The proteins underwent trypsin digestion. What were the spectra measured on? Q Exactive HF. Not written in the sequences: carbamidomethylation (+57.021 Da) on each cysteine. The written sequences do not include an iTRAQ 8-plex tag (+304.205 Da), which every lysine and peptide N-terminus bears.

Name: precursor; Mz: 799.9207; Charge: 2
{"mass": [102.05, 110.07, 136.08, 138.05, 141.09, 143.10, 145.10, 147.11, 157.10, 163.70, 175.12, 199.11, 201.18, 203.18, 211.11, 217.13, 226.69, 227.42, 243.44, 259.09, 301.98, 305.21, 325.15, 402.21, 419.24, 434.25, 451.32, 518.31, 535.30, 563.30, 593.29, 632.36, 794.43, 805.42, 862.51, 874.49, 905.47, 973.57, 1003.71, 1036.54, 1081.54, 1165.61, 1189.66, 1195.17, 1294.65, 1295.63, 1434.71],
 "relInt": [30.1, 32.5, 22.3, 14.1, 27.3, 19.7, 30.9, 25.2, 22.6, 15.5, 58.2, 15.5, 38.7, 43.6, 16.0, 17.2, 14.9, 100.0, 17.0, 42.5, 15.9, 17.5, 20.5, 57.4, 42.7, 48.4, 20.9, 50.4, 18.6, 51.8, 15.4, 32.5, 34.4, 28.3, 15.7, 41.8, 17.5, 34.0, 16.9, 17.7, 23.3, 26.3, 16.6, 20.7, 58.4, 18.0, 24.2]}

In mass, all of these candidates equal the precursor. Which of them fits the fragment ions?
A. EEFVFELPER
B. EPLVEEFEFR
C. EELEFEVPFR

Answer C: EELEFEVPFR.

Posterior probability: 99%
Peaks accounted for: 175.12 y1; 419.24 y3; 518.31 y4; 794.43 y6; 1036.54 y8; 1165.61 y9; 434.25 b1; 563.30 b2; 805.42 b4; 1081.54 b6; 402.21 y3-NH3; 905.47 y7-H2O; 535.30 a2; 102.05 imm(E)